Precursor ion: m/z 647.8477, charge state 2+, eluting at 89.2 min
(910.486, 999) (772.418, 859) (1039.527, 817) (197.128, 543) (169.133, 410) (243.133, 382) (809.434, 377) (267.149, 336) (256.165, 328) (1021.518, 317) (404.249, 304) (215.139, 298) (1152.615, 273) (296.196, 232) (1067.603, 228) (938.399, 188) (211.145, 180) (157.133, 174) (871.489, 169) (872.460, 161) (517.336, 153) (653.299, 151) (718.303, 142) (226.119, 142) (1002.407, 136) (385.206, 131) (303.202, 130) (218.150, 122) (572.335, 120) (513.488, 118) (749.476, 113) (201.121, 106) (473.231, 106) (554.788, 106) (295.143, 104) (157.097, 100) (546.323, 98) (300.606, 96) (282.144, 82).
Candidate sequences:
* AALETYEITGVK (0.99)
Chemical formula: C58H95N13O20; Calculated monoisotopic mass: 1293.6816 Da; Matched intensity: 39%; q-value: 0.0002; From protein: Acetyl-CoA carboxylase biotin carboxylase subunit (accC, A0A7C5L4H4); Residues: 404-415; Organism: Aquifex aeolicus
Peak identities: 910.49 = y(8); 1039.53 = y(9); 809.43 = y(7); 256.17 = b(3); 1021.52 = y(9)-H2O; 404.25 = y(4); 1152.62 = y(10); 517.34 = y(5); 385.21 = b(4); 303.20 = y(3)

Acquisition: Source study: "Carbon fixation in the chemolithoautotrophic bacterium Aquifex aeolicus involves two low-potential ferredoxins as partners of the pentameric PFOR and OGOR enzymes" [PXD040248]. Sample species: Aquifex aeolicus. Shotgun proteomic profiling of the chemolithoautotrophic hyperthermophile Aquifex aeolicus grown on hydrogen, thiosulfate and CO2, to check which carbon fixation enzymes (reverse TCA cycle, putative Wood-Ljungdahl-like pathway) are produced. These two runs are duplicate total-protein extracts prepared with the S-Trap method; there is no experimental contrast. Sample conditions: strain: VF5; material: cells; medium: SME mineral medium with H2/CO2 and thiosulfate; time: late exponential phase; extract: soluble fraction. Proteolysis was carried out with trypsin. The spectra come from Q Exactive, and fragmentation was by HCD.